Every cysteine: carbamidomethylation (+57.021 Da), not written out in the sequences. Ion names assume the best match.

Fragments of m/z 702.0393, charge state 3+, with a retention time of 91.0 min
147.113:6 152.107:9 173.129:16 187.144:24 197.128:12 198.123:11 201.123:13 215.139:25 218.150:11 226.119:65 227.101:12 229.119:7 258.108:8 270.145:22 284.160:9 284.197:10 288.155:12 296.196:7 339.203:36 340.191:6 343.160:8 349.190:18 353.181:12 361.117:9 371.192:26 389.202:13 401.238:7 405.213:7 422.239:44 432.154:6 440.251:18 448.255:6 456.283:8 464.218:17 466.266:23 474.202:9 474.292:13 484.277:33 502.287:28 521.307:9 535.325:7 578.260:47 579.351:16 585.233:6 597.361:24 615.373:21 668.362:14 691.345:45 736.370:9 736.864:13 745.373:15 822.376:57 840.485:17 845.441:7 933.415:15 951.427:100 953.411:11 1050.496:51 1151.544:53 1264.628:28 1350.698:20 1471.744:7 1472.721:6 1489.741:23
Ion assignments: 951.427 (y_8), 226.119 (PQ internal), 1151.544 (y_10), 1050.496 (y_9), 578.260 (y_5), 691.345 (y_6), 339.203 (IPQ internal), 484.277 (b_5-18), 502.287 (b_5), 1264.628 (y_11), 371.192 (b_4-18), 215.139 (b_2), 187.144 (a_2), 597.361 (b_6-18), 1489.741 (y_13), 270.145 (SSI-18 internal), 615.373 (b_6), 440.251 (PQLT internal), 349.190 (y_3), 464.218 (y_4), 840.485 (b_8), 745.373 (y_13^2), 933.415 (y_8-18), 668.362 (PQLTVE internal), 389.202 (b_4), 474.292 (a_5), 736.864 (y_13-17^2), 201.123 (y_2-17), 197.128 (b_2-18), 288.155 (SSI internal), 218.150 (y_2), 198.123 (PQ-28 internal), 284.160 (b_3-18), 361.117 (NDM internal), 736.370 (y_13-18^2), 474.202 (MIND internal), 343.160 (IND internal), 229.119 (VE internal), 401.238 (SSII internal), 1472.721 (y_13-17), 432.154 (NDMA internal), 147.113 (y_1)
Likeliest peptide: LTSSIIPQLTVEMINDMAK
Estimated confidence: firm, 99%
Runners-up: none
Formula: C91H158N22O30S2 | Monoisotopic mass: 2103.0956 Da | Precursor error: +0.2 ppm | Cleavages seen: 14 of 18 | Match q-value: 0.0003 | Source protein: Peptidase, M16 family (PBR_1208, D8DZ96) | Stretches of unproven order: L1-T2, P7-Q8, E12-M13

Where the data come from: The sample was sourced from Segatella baroniae B14. The digesting enzyme was trypsin. Mass spectrometer Q Exactive HF, fragmentation HCD.